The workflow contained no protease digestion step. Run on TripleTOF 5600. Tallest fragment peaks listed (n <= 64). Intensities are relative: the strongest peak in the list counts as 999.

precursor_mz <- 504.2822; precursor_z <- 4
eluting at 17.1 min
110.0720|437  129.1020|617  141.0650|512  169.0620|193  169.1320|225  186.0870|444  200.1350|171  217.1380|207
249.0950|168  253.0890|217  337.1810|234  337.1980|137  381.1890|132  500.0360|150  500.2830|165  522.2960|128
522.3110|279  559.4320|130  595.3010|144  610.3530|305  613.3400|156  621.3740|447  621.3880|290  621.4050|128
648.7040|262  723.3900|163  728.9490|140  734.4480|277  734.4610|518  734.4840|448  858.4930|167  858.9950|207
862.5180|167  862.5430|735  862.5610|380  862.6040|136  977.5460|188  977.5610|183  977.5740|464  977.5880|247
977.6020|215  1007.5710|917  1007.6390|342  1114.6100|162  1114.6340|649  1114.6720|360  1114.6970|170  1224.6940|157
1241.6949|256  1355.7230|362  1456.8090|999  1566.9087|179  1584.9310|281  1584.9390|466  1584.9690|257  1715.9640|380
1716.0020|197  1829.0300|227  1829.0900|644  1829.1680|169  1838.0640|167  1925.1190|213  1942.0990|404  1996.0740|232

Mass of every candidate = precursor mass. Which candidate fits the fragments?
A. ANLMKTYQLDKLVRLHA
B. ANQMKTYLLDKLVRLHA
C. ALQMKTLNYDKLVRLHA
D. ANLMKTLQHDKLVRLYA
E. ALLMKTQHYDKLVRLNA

Answer: D
The matched b and y ions number 8 for A, 4 for B, 3 for C, 14 for D and 2 for E.

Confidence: strong
Fragment annotation:
1456.8090 y12
1007.5710 parent(2+)
862.5430 y7
1114.6340 y9
734.4610 y6
977.5740 y8
621.3740 y5
186.0870 b2
110.0720 immonium H
1715.9640 y14
610.3530 y15(3+)
1584.9310 y13
1829.0300 y15
1925.1190 b16
858.9950 y14(2+) iso1
169.0620 b2-17
1566.9087 y13-18
858.4930 y14(2+)
500.2830 parent-17(4+) iso1
1224.6940 y10-18
613.3400 y10-17(2+)
500.0360 parent-17(4+)
381.1890 int HDK
522.2960 y4